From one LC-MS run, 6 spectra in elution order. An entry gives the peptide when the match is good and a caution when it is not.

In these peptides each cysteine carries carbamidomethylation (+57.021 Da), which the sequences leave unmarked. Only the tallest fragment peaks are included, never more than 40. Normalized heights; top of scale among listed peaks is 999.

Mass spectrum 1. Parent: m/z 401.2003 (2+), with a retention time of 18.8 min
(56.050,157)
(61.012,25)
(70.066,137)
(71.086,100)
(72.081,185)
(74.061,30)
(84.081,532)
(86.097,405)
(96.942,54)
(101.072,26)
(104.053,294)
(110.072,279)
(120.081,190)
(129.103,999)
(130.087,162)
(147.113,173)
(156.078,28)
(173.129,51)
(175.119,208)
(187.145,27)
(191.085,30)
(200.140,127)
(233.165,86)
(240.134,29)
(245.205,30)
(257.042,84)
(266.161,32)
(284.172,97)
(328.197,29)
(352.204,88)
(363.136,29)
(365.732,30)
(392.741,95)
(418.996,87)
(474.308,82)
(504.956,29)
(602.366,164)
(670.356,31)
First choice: MSDAIHK
Estimated confidence: 60%
Other possibilities: n/a
Measured neutral mass: 800.386 Da
Ions assigned: Imm-K-NH3 = 84.081 | Imm-L/I = 86.097 | Imm-M = 104.053 | Imm-H = 110.072 | y(1)-H2O = 129.103 | y(1)-NH3 = 130.087 | y(1) = 147.113 | a(2) = 191.085 | y(2)-H2O = 266.161 | y(2) = 284.172 | y(6) = 670.356

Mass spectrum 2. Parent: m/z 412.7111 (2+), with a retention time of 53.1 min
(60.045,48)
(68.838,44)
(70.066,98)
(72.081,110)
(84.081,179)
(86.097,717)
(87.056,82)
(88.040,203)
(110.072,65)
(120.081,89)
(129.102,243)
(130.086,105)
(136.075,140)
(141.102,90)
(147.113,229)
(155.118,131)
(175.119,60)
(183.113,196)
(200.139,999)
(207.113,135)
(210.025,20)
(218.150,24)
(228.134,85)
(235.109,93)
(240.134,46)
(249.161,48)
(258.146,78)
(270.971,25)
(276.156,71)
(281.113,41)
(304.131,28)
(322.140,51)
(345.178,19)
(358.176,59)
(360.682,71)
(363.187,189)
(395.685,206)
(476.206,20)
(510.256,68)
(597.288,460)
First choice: NISFSEK
Estimated confidence: 90%
Other possibilities: n/a
Modified residues: none
Precursor mass error: +0.1 ppm
Intensity explained: 70%
Bond coverage: 5 of 6
Measured neutral mass: 823.408 Da
Ions assigned: Imm-S = 60.045 | Imm-K-NH3 = 84.081 | Imm-L/I = 86.097 | a(1) = 87.056 | Imm-F = 120.081 | y(1)-H2O = 129.102 | y(1)-NH3 = 130.086 | y(1) = 147.113 | a(2) = 200.139 | int(SF-CO) = 207.113 | b(2) = 228.134 | int(SF) = 235.109 | y(2)-H2O = 258.146 | y(2) = 276.156 | int(SFS-H2O) = 304.131 | int(SFS) = 322.140 | y(3)-H2O = 345.178 | y(3) = 363.187 | y(4) = 510.256 | y(5) = 597.288

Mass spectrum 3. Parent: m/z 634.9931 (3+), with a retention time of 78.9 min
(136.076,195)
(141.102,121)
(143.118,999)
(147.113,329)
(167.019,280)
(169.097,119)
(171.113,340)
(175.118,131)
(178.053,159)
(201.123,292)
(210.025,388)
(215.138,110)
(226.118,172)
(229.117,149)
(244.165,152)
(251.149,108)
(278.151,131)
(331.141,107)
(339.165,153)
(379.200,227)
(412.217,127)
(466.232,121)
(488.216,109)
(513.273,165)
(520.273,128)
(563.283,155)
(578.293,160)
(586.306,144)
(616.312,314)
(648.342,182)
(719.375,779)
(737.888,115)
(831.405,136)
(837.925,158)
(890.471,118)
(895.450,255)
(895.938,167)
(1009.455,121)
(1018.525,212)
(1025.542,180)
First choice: LDAEDKIKDATDESKPK
Estimated confidence: 75%
Other possibilities: n/a
Measured neutral mass: 1901.957 Da
Ions assigned: y(1) = 147.113 | a(2) = 201.123 | b(2) = 229.117 | y(2) = 244.165 | y(13)(2+) = 737.888 | y(15)(2+) = 837.925 | y(16)(2+) = 895.450

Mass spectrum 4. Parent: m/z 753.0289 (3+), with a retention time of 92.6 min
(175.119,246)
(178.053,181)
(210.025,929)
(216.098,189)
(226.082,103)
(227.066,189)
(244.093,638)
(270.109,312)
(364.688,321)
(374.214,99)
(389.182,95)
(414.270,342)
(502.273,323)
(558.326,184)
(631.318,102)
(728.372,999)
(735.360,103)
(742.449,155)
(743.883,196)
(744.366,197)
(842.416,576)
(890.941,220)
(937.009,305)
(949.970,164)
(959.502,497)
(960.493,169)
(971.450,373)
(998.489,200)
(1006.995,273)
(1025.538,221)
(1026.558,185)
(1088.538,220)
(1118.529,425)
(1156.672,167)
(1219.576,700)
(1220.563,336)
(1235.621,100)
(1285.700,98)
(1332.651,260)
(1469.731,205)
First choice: no reliable match
Measured neutral mass: 2256.065 Da

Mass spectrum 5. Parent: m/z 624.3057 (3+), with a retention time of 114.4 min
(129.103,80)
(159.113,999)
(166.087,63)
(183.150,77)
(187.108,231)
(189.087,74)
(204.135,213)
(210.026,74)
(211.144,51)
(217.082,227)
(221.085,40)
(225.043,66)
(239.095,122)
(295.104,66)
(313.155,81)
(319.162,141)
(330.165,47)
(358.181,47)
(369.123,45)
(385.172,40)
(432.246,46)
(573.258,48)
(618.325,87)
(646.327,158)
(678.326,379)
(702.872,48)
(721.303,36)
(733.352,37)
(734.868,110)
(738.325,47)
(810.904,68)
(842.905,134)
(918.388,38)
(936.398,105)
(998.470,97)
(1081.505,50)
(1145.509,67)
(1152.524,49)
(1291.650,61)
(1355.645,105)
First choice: no confident match
Measured neutral mass: 1869.895 Da

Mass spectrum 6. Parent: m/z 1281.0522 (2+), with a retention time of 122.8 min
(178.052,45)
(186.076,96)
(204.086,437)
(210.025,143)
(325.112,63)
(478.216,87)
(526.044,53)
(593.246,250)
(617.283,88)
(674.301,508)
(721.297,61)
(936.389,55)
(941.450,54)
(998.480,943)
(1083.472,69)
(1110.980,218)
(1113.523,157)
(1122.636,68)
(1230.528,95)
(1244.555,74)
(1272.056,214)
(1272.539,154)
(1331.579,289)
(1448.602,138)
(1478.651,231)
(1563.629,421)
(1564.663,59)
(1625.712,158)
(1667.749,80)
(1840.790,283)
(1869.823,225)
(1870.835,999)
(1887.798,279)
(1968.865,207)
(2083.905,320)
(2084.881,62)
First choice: unidentified
Measured neutral mass: 2560.090 Da

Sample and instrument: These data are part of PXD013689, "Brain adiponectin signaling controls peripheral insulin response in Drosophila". Organism of origin: Drosophila melanogaster. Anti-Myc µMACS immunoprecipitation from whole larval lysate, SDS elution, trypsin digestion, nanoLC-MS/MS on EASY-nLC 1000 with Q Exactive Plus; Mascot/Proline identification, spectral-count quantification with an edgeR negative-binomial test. Recorded for this sample: material: whole larvae lysate; extract: anti-Myc immunoprecipitation. Digest: trypsin.